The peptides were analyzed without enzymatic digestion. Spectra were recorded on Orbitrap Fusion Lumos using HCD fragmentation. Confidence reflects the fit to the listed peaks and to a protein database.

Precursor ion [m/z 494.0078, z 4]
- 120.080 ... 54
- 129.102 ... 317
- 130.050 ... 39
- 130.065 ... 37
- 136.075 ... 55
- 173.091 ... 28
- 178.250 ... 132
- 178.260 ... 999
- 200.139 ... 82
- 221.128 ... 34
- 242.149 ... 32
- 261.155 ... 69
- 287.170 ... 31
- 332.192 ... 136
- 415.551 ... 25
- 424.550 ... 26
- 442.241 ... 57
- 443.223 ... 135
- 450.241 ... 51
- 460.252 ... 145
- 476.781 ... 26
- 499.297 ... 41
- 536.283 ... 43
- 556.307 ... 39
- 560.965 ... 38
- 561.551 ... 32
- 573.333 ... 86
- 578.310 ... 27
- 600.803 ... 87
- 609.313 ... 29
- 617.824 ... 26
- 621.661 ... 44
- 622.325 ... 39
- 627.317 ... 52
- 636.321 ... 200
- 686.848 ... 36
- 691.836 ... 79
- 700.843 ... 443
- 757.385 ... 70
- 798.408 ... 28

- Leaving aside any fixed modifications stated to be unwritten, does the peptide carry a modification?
  Negative.

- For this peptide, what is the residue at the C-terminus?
  Asparagine (N).

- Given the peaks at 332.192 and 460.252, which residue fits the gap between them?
  The gap is 128.060, which matches glutamine (Q), residue mass 128.059.

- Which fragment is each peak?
  y2+ +KN: 261.16
y3+ +A: 332.19
y4+ +Q: 460.25
y5+ +L: 573.33
y5++: 287.17
b4+: 499.30
b8++: 536.28
b9++ +E: 600.80
b10++ +A: 636.32
b10+++: 424.55
b11++ +E: 700.84
b12++ +L: 757.39
y4-H2O+: 442.24
y4-NH3+: 443.22
y5-NH3+: 556.31
b10-H2O++: 627.32
b11-H2O++: 691.84
internal AK: 200.14
internal LQ: 242.15

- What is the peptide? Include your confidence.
  DRVKKEWEEAELQAKN
Probability: 99%

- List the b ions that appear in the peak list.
  b4, b8, b9, b10, b11 and b12.

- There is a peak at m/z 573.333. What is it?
  Identity of m/z 573.333: y5+ - the last 5 residues (LQAKN), charge 1+.